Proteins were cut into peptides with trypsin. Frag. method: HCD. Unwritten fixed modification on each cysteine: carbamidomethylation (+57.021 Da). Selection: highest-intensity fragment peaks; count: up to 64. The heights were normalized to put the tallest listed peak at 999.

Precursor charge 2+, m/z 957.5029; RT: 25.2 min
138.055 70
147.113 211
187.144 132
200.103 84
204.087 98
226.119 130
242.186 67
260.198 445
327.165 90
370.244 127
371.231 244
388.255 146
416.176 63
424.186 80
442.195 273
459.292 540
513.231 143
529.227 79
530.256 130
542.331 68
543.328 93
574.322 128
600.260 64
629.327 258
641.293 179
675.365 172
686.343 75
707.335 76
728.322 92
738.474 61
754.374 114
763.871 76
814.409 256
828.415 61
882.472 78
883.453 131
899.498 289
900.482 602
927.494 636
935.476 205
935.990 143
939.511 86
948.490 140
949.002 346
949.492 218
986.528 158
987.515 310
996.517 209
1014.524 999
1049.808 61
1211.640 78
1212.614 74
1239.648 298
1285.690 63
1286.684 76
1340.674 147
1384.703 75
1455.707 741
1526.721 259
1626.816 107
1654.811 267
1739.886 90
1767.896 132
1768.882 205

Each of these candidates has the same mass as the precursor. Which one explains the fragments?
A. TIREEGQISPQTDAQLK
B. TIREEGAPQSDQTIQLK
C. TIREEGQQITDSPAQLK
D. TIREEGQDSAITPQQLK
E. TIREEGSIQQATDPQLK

Candidate A, TIREEGQISPQTDAQLK. The matched b and y ions number 20 for A, 11 for B, 13 for C, 11 for D and 12 for E.

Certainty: very high
Peak identities:
m/z 147.113: y1
m/z 187.144: a2
m/z 200.103: internal-AQ
m/z 226.119: internal-PQ
m/z 242.186: y2-H2O
m/z 260.198: y2
m/z 327.165: internal-PQT
m/z 370.244: y3-H2O
m/z 371.231: y3-NH3
m/z 388.255: y3
m/z 416.176: internal-QTDA
m/z 442.195: internal-PQTD
m/z 459.292: y4
m/z 513.231: internal-PQTDA
m/z 574.322: y5
m/z 629.327: b5
m/z 641.293: internal-PQTDAQ
m/z 675.365: y6
m/z 686.343: b6
m/z 763.871: b14++
m/z 814.409: b7
m/z 882.472: y8-H2O
m/z 883.453: y8-NH3
m/z 899.498: a8
m/z 900.482: y8
m/z 927.494: b8
m/z 948.490: precursor-H2O++
m/z 949.002: precursor-NH3++
m/z 986.528: a9
m/z 987.515: y9
m/z 996.517: b9-H2O
m/z 1014.524: b9
m/z 1211.640: y11-NH3
m/z 1239.648: b11
m/z 1285.690: y12
m/z 1286.684: y12 isotope
m/z 1340.674: b12
m/z 1455.707: b13
m/z 1626.816: a15
m/z 1654.811: b15
m/z 1767.896: b16